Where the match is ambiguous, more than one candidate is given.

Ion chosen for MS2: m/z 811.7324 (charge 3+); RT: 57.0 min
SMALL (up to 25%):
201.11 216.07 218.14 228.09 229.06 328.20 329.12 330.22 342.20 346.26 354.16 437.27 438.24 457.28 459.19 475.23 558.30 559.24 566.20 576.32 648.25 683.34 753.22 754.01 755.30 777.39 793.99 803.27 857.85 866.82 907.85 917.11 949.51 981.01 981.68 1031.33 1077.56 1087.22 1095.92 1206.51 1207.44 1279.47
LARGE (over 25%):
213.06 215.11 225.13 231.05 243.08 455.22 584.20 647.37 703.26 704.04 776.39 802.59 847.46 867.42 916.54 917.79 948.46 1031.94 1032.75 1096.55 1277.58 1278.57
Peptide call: ELETEVEVVKAEETAEATEQAK
ID confidence: secure
Modifications: none; Monoisotopic mass: 2432.1806 Da; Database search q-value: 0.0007
Assigned peaks: [(215.11, "a2"), (802.59, "y15++"), (1277.58, "y12"), (776.39, "y7"), (647.37, "y6"), (916.54, "y17++"), (867.42, "y16++"), (1031.94, "y19++"), (847.46, "y8"), (1278.57, "y12 13C"), (243.08, "b2"), (225.13, "b2-H2O"), (584.20, "b5-H2O"), (948.46, "y9"), (703.26, "y13++"), (455.22, "b4-H2O"), (328.20, "y3-H2O"), (753.22, "y14++"), (777.39, "y7 13C"), (576.32, "y5"), (1095.92, "y20++"), (1077.56, "y10"), (648.25, "y6 13C"), (201.11, "y2-NH3"), (1206.51, "y11"), (354.16, "b3-H2O"), (457.28, "y4-H2O"), (558.30, "y5-H2O"), (683.34, "b6-H2O"), (949.51, "y9 13C"), (981.01, "y18++"), (1207.44, "y11 13C"), (1087.22, "y20-H2O++"), (346.26, "y3"), (218.14, "y2"), (475.23, "y4")]

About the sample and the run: Sample: Arabidopsis thaliana. Digestion protease: trypsin. Measured on Orbitrap Fusion (HCD). MS2 resolution: low (0.5 m/z tolerance).